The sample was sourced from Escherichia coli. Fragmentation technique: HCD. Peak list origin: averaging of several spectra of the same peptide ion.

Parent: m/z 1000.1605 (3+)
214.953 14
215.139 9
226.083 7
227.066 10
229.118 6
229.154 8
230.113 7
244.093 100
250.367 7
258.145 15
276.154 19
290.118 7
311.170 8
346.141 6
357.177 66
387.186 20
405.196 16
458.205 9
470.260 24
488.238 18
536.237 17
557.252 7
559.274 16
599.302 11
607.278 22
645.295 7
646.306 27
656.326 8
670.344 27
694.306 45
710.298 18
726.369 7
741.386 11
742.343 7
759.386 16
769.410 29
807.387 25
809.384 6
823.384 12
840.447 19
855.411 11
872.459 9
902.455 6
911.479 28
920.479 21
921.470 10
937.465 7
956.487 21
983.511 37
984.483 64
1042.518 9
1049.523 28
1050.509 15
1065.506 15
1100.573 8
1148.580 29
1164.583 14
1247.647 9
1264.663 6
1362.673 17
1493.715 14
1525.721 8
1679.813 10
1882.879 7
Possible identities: {"TKDQIIEAVAAM(ox)SVM(ox)DVVELISAM(ox)EEK": "probable"}
Theoretical neutral mass: 2997.4596 Da
Bond coverage: 8 of 26
Residues whose order the peaks leave open: T1-A8, V9-V14, M15-V17, E19-L20, S22-M24, E26-K27
What each peak is: 258.145 (y2-H2O) | 276.154 (y2) | 387.186 (y3-H2O) | 405.196 (y3) | 488.238 (y4-CH4SO) | 559.274 (y5-CH4SO) | 646.306 (y6-CH4SO) | 710.298 (y6) | 759.386 (y7-CH4SO) | 823.384 (y7) | 872.459 (y8-CH4SO) | 1050.509 (y19++) | 1065.506 (y9) | 1100.573 (y10-CH4SO) | 1164.583 (y10) | 1525.721 (y13)